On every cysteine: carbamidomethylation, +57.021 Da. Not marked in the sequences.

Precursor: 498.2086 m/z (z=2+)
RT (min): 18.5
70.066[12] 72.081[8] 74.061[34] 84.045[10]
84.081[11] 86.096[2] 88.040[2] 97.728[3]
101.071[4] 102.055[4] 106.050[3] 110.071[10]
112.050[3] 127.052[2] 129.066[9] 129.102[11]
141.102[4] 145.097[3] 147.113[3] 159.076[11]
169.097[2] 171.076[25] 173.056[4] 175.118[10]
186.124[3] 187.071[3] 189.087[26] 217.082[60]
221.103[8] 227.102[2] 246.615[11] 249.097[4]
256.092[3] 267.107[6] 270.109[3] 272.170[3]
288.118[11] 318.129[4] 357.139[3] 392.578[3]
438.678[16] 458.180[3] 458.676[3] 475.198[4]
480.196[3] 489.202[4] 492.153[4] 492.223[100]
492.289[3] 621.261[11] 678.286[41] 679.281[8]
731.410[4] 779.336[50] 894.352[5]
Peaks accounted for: y1+ +R at 175.118 | y4+ +P[Oxidation]M[Oxidation]G at 492.223 | y4++ at 246.615 | y5+ +E at 621.261 | y6+ +G at 678.286 | y7+ +T at 779.336 | y8+ +D at 894.352 | b2+ +TD at 217.082 | b3+ +T at 318.129 | y4-NH3+ at 475.198 | y8-H2O++ at 438.678 | b4-H2O+ at 357.139 | a1+ at 74.061 | a2+ at 189.087 | precursor-H2O++ at 489.202 | int(TG) at 159.076 | int(GE) at 187.071 | int(TGE-H2O) at 270.109 | int(TGE) at 288.118 | immonium P at 70.066 | immonium E-H2O at 84.045 | immonium D at 88.040 | immonium E at 102.055
Likeliest peptide: TDTGEP[Oxidation]M[Oxidation]GR (75%)

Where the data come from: Organism: Homo sapiens. Experimental condition: strain: M9-ENL1; material: cell lysate; extract: neutravidin pull-down with biotinylated micheliolide probe. Digestion protease: trypsin. Instrument used: Q Exactive Plus. Fragmentation used: HCD.